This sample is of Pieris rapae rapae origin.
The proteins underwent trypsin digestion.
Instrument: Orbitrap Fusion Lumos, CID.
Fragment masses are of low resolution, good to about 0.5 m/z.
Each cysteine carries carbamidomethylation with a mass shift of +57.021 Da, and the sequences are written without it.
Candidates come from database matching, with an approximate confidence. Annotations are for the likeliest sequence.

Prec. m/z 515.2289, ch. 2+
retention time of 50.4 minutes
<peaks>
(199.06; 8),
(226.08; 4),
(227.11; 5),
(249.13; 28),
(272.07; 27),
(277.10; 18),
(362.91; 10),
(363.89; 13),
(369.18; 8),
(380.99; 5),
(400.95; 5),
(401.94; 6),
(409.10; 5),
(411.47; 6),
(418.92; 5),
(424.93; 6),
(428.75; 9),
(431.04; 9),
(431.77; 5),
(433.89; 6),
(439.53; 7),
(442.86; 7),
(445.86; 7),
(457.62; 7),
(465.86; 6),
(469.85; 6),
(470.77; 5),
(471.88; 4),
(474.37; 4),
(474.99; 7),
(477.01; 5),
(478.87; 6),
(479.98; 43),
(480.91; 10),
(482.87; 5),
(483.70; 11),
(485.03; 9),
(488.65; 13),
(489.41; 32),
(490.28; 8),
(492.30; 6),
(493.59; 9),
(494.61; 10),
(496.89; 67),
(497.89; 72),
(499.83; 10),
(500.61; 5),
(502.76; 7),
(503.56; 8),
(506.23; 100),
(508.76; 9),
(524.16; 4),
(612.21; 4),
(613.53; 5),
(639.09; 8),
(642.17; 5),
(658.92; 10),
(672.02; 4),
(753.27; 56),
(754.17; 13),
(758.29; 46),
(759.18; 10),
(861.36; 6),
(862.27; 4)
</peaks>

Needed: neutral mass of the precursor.
Multiplying (m/z − 1.00728) by 2 gives a neutral mass of 1028.443 Da.

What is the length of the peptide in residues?
8 residues long.

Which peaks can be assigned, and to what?
409.10: y3 +FDK, 524.16: y4 +D, 639.09: y5 +D, 753.27: y6 +N, 277.10: b2 +YL, 249.13: a2, 754.17: y6 13C

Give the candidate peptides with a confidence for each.
YLNDDFDK (confident)

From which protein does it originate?
Dynein axonemal heavy chain 7 (PIBRA_LOCUS3289, A0A9P0X5N8, Pieris brassicae), residues 2195 to 2202; the same sequence is also encoded elsewhere (other genes: 1).